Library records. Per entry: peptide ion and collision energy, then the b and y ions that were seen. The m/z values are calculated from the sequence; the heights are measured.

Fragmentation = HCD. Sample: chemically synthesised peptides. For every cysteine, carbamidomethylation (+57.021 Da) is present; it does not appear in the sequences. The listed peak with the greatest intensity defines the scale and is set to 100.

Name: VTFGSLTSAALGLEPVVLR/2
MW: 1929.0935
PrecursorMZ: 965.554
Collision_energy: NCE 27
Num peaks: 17
175.119 9 y(1)
288.203 9 y(2)
387.271 8 y(3)
405.213 9 b(4)
583.393 51 y(5)
605.329 11 b(6)
712.435 40 y(6)
825.519 24 y(7)
882.541 100 y(8)
935.483 11 b(10)
995.625 42 y(9)
1048.567 11 b(11)
1066.662 65 y(10)
1137.699 38 y(11)
1224.731 44 y(12)
1325.779 49 y(13)
1347.715 8 b(14)

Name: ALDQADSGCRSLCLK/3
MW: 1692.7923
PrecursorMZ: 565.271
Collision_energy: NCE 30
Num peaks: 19
147.113 10 y(1)
185.128 20 b(2)
260.197 5 y(2)
300.155 6 b(3)
420.228 4 y(3)
428.214 2 b(4)
497.252 4 y(8)++
499.251 1 b(5)
540.768 21 y(9)++
598.282 19 y(10)++
620.344 1 y(5)
633.800 35 y(11)++
697.829 28 y(12)++
755.343 100 y(13)++
811.885 4 y(14)++
993.497 1 y(8)
1080.529 3 y(9)
1195.556 3 y(10)
1266.593 2 y(11)

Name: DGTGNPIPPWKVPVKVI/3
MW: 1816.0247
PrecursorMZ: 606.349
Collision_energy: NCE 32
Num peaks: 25
132.102 11 y(1)
173.056 7 b(2)
231.170 14 y(2)
274.103 12 b(3)
278.197 2 y(5)++
327.731 1 y(6)++
331.125 4 b(4)
359.265 8 y(3)
391.779 1 y(7)++
445.168 8 b(5)
484.818 1 y(8)++
533.345 7 y(9)++
542.221 2 b(6)
555.386 13 y(5)
581.871 100 y(10)++
638.413 2 y(11)++
654.455 4 y(6)
655.305 2 b(7)
686.939 6 y(12)++
743.961 1 y(13)++
772.472 1 y(14)++
782.550 2 y(7)
968.629 1 y(8)
1065.682 3 y(9)
1162.735 17 y(10)

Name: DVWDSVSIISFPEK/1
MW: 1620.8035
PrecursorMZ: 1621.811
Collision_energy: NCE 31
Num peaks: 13
147.113 16 y(1)
373.208 100 y(3)
401.182 19 b(3)
516.209 47 b(4)
520.277 37 y(4)
603.241 45 b(5)
607.309 85 y(5)
720.393 68 y(6)
789.341 51 b(7)
833.477 20 y(7)
920.509 50 y(8)
1015.509 22 b(9)
1106.609 26 y(10)

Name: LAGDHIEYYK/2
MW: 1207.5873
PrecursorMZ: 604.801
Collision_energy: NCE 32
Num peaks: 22
147.113 92 y(1)
185.128 42 b(2)
242.150 7 b(3)
310.176 55 y(2)
357.177 8 b(4)
368.685 4 b(7)++
426.716 28 y(6)++
473.239 33 y(3)
484.230 14 y(7)++
494.236 39 b(5)
512.740 66 y(8)++
548.259 100 y(9)++
602.282 37 y(4)
607.320 23 b(6)
715.366 29 y(5)
736.362 41 b(7)
852.425 30 y(6)
899.426 44 b(8)
967.452 10 y(7)
1024.473 53 y(8)
1062.489 20 b(9)
1095.510 25 y(9)

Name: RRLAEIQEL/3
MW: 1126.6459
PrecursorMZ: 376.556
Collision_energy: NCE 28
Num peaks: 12
132.102 30 y(1)
157.108 1 b(2)++
249.169 2 b(4)++
261.145 1 y(2)
313.690 75 b(5)++
370.232 58 b(6)++
434.262 100 b(7)++
497.331 1 b(4)
498.783 63 b(8)++
626.373 4 b(5)
739.457 6 b(6)
867.516 2 b(7)

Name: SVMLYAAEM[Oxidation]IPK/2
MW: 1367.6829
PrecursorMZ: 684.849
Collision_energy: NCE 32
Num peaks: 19
147.113 9 y(1)
187.108 93 b(2)
244.166 67 y(2)
318.148 100 b(3)
357.250 11 y(3)
431.232 21 b(4)
469.736 5 y(8)++
504.285 11 y(4)
526.278 1 y(9)++
594.296 2 b(5)
633.328 18 y(5)
665.333 2 b(6)
704.365 40 y(6)
775.402 72 y(7)
865.412 2 b(8)
938.465 86 y(8)
1012.448 1 b(9)
1051.549 28 y(9)
1182.590 17 y(10)

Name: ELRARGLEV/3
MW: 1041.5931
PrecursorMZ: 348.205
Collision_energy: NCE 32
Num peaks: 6
118.086 100 y(1)
313.690 38 b(5)++
342.201 93 b(6)++
398.743 76 b(7)++
399.235 36 b(3)
463.264 62 b(8)++

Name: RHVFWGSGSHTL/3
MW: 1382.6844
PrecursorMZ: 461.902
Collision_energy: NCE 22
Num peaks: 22
132.102 6 y(1)
197.121 8 b(3)++
233.150 6 y(2)
270.656 30 b(4)++
294.167 14 b(2)
301.151 12 y(6)++
329.661 7 y(7)++
363.695 57 b(5)++
370.208 2 y(3)
392.206 48 b(6)++
393.236 50 b(3)
422.701 31 y(8)++
435.722 10 b(7)++
496.235 10 y(9)++
514.262 19 y(5)
540.304 85 b(4)
576.278 6 b(10)++
601.294 31 y(6)
658.315 100 y(7)
726.383 11 b(5)
783.405 9 b(6)
844.395 40 y(8)

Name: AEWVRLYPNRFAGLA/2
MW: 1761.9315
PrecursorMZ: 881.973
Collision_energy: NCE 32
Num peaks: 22
201.087 9 b(2)
203.139 8 y(2)
260.160 3 y(3)
387.166 29 b(3)
486.235 5 b(4)
634.367 5 y(6)
639.359 7 y(11)++
642.336 16 b(5)
643.344 36 b(10)++
688.893 5 y(12)++
716.878 5 b(11)++
752.396 8 b(12)++
755.420 8 b(6)
780.907 9 b(13)++
781.933 100 y(13)++
837.449 18 b(14)++
845.463 48 y(8)
846.454 98 y(14)++
918.483 42 b(7)
1008.526 28 y(9)
1121.610 33 y(10)
1129.579 6 b(9)

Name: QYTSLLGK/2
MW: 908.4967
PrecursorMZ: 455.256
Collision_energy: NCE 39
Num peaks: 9
147.113 30 y(1)
204.134 100 y(2)
292.129 2 b(2)
317.218 51 y(3)
430.302 15 y(4)
517.334 21 y(5)
618.382 14 y(6)
763.398 1 b(7)
781.445 1 y(7)

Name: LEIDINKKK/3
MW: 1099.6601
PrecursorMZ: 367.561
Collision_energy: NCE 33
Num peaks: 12
147.113 36 y(1)
259.176 3 y(4)++
275.208 34 y(2)
315.719 12 y(5)++
373.232 17 y(6)++
403.303 22 y(3)
429.774 15 y(7)++
471.245 9 b(4)
494.295 6 y(8)++
517.346 59 y(4)
630.430 38 y(5)
745.457 100 y(6)

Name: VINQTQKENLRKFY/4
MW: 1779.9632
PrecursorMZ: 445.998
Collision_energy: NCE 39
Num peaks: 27
182.081 100 y(1)
213.160 23 b(2)
307.176 1 y(4)++
327.203 3 b(3)
329.150 27 y(2)
363.719 3 y(5)++
420.740 9 y(6)++
442.249 5 b(11)+++
442.910 6 y(10)+++
455.261 1 b(4)
457.245 15 y(3)
485.261 14 y(7)++
523.611 1 y(12)+++
549.309 28 y(8)++
556.309 4 b(5)
561.306 2 y(13)+++
613.338 25 y(9)++
613.346 25 y(4)
662.870 2 b(11)++
663.862 30 y(10)++
726.430 14 y(5)
727.891 5 y(11)++
784.913 14 y(12)++
840.473 38 y(6)
969.515 54 y(7)
1097.610 37 y(8)
1225.669 8 y(9)